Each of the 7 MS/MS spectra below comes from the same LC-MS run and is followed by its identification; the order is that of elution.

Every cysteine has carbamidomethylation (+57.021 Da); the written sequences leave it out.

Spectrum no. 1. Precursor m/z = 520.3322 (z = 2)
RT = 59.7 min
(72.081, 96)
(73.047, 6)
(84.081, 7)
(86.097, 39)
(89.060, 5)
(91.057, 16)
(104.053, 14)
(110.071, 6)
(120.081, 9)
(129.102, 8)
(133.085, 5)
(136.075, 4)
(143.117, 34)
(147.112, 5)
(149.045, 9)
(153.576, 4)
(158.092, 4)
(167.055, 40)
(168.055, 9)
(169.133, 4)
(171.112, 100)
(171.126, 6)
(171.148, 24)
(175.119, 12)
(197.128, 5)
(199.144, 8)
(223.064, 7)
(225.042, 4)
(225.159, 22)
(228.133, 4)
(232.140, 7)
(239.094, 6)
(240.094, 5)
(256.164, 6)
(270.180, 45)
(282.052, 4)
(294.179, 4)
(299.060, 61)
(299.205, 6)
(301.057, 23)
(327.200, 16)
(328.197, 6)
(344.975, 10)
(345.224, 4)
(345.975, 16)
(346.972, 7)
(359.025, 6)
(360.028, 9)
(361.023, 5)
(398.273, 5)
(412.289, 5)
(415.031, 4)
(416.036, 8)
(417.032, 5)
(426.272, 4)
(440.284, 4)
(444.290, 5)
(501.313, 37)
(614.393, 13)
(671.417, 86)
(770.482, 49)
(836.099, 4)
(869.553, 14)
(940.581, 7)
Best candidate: VAVVGIGVLGR (confidence 99%)
Source protein: 3-hydroxyacid dehydrogenase (NITMOv2_4821, A0A0K2GK06)
Species: Nitrospira moscoviensis
Explained peaks: imm V at 72.081 | imm L/I at 86.097 | a2 at 143.117 | y1-NH3 at 158.092 | b2 at 171.112 | int(VV-CO) at 171.148 | y1 at 175.119 | int(VV) at 199.144 | int(GIG) at 228.133 | y2 at 232.140 | int(VVG) at 256.164 | b3 at 270.180 | int(AVVG) at 327.200 | y3-NH3 at 328.197 | y3 at 345.224 | a5 at 398.273 | b5 at 426.272 | y4 at 444.290 | y5 at 501.313 | y6 at 614.393 | y7 at 671.417 | y8 at 770.482 | y9 at 869.553 | y10 at 940.581

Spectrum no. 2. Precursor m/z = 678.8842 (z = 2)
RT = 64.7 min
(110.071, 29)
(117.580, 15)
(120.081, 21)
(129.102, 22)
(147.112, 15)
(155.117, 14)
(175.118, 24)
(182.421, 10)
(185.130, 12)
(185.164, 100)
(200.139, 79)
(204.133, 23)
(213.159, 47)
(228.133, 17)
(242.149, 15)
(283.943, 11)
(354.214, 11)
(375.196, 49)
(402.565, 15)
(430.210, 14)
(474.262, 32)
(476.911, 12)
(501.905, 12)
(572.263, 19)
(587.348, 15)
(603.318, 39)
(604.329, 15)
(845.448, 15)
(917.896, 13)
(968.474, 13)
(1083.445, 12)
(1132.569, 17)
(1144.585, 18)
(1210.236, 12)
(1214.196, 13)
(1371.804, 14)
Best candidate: VLAGGMLQIVGNGK (confidence 90%)
Source protein: PKD/Chitinase domain-containing protein (NITMOv2_3663, A0A0K2GGH1)
Species: Nitrospira moscoviensis
Explained peaks: y1-H2O at 129.102 | y1 at 147.112 | a2 at 185.164 | y2 at 204.133 | b2 at 213.159 | int(LAG) at 242.149 | y4 at 375.196 | int(GMLQ) at 430.210 | y5 at 474.262 | y6 at 587.348

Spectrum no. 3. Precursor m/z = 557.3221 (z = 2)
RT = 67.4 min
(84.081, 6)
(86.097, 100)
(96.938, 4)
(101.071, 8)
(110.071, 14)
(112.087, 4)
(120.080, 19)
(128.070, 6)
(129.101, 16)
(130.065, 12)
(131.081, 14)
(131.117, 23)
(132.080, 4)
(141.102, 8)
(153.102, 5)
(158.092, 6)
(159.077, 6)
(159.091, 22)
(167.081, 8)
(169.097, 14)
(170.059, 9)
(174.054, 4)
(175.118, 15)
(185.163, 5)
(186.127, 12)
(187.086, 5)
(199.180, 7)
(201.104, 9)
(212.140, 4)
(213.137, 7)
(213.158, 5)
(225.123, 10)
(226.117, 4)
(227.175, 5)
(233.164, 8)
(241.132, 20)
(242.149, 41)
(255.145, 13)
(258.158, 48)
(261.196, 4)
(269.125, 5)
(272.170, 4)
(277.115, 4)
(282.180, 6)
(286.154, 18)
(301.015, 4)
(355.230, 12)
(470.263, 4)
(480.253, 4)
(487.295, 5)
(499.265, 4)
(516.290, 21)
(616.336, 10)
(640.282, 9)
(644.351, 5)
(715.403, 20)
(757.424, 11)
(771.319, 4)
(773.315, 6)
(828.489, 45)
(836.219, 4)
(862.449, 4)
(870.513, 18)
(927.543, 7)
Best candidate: WVLVEQLAR (confidence 99%)
Source protein: Lipoprotein (NITMOv2_1444, A0A0K2GA76)
Species: Nitrospira moscoviensis
Explained peaks: imm L/I at 86.097 | imm Q at 101.071 | imm R-NH3 at 112.087 | y1-NH3 at 158.092 | imm W at 159.091 | y1 at 175.118 | a2 at 258.158 | b2 at 286.154 | y4-NH3 at 470.263 | y4 at 487.295 | y5 at 616.336 | y6 at 715.403 | y7 at 828.489
Probably co-isolated: LQLLQPFPR (2+), giving b2 at 242.149 | y2 at 272.170 | b3 at 355.230 | y4 at 516.290 | y5 at 644.351 | y7 at 870.513

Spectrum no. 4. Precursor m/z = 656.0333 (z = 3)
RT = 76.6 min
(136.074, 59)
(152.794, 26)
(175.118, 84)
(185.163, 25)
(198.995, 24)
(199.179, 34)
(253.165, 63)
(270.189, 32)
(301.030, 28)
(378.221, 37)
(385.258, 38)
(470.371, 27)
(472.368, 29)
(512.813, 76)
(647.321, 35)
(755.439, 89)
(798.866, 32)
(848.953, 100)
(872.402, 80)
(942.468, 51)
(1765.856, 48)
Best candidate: IRPMSLEDLLQREPIR (confidence 90%)
Source protein: Putative polysaccharide biosynthesis protein EpsC (epsC, A0A0K2GFY8)
Species: Nitrospira moscoviensis
Explained peaks: y1 at 175.118 | b2-NH3 at 253.165 | b2 at 270.189 | y3 at 385.258 | y8²⁺ at 512.813 | y14²⁺ at 848.953 | b8 at 942.468

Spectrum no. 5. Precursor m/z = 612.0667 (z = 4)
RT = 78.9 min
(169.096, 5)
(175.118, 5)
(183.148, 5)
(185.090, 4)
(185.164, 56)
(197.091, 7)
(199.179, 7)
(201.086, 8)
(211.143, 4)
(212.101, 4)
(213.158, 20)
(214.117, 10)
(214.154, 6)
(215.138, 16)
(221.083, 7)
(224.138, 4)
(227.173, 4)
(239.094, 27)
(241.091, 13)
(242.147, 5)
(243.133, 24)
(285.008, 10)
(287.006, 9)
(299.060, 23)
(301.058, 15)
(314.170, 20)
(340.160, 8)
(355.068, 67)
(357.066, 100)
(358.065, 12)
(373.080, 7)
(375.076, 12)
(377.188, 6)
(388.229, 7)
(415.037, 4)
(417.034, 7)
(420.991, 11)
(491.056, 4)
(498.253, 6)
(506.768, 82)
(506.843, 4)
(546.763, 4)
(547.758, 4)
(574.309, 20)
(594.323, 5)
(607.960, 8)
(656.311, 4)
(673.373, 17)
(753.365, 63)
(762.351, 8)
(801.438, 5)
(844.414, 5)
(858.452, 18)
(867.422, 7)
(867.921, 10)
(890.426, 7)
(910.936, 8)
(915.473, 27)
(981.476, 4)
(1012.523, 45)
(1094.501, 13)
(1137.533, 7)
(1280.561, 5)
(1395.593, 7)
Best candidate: VILEAVSPLKDADGFHPYNFGR (confidence 99%)
Source protein: Bifunctional protein FolD (folD, A0A0K2G8C4)
Species: Nitrospira moscoviensis
Explained peaks: y1 at 175.118 | a2 at 185.164 | b2 at 213.158 | int(LEA) at 314.170 | y6²⁺ at 377.188 | y9²⁺ at 547.758 | y5 at 656.311 | y6 at 753.365 | y13²⁺ at 762.351 | y15²⁺ at 867.422 | y15²⁺ M+1 at 867.921 | y7 at 890.426 | y16²⁺ at 910.936 | y9 at 1094.501 | y11 at 1280.561 | y12 at 1395.593

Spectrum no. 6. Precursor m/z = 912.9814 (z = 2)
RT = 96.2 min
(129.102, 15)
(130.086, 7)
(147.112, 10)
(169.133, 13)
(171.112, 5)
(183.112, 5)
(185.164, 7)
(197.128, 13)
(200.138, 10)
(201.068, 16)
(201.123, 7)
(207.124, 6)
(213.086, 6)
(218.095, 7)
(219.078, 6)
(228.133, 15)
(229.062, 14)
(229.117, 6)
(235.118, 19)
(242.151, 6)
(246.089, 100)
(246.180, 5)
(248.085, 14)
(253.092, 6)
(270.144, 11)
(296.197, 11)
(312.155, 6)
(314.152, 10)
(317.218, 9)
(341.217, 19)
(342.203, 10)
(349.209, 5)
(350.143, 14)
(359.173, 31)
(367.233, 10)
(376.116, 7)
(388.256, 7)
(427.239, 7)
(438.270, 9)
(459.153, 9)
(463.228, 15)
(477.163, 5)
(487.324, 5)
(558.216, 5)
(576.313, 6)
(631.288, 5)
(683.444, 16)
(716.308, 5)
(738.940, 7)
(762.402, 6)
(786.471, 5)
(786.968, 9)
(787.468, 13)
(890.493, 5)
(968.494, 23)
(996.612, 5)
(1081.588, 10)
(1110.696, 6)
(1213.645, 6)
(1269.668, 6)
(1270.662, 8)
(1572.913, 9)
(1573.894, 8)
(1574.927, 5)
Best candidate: ISSVEDLIGGGFSTLTTK (confidence 90%)
Source protein: Putative Nitrite oxidoreductase, membrane subunit (NITMOv2_3617, A0A0K2GGP7)
Species: Nitrospira moscoviensis
Explained peaks: y1-H2O at 129.102 | y1-NH3 at 130.086 | y1 at 147.112 | b2-H2O at 183.112 | b2 at 201.123 | b3-H2O at 270.144 | y3 at 349.209 | b6 at 631.288 | y10 at 968.494 | y11 at 1081.588

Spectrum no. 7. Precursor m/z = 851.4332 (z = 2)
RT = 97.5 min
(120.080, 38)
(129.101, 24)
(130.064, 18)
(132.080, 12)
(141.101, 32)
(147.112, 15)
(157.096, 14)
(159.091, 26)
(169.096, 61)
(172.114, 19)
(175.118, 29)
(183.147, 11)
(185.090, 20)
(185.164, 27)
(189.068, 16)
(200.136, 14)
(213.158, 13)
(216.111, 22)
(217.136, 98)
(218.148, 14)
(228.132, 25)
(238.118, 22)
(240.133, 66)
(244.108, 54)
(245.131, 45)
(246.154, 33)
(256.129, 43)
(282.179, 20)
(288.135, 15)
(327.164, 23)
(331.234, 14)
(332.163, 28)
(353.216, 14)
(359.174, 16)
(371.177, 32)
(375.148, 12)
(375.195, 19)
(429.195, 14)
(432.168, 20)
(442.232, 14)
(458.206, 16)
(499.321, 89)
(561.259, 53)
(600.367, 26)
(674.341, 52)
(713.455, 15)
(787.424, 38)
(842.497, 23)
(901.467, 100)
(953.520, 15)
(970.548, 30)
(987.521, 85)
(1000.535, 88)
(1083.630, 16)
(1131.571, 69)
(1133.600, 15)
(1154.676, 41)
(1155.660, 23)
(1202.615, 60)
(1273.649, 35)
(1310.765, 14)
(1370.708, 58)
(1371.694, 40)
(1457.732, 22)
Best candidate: MLSPAAMVNLIGEEAR (confidence 99%)
Source protein: N5-carboxyaminoimidazole ribonucleotide synthase (purK, A0A0K2GJ53)
Species: Nitrospira moscoviensis
Explained peaks: int(PA-CO) at 141.101 | int(SP-CO) at 157.096 | int(PA) at 169.096 | y1 at 175.118 | int(SP) at 185.090 | int(NL-CO) at 200.136 | a2 at 217.136 | int(NL) at 228.132 | int(SPA-H2O) at 238.118 | int(PAA) at 240.133 | b2 at 245.131 | y2 at 246.154 | int(SPA) at 256.129 | int(SPAA) at 327.164 | b3 at 332.163 | y3 at 375.195 | int(IGEE) at 429.195 | y8-H2O²⁺ at 442.232 | y5 at 561.259 | y6 at 674.341 | y7 at 787.424 | y8 at 901.467 | y9 at 1000.535 | y10 at 1131.571 | y11 at 1202.615 | y12 at 1273.649 | y13 at 1370.708 | y14 at 1457.732

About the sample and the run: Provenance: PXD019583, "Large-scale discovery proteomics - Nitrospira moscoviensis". The sample was prepared from Nitrospira moscoviensis. Recorded for this sample: run type: fraction series; strain: M-1; genome: NZ_CP011801.1; material: cells; medium: NOB mineral salts medium with nitrite; setting: membrane bioreactor, steady state; extract: soluble protein fraction, high pH reversed-phase fractionated; fraction: high pH fraction 7. The proteins were cleaved with trypsin. The measurements were made on Q Exactive.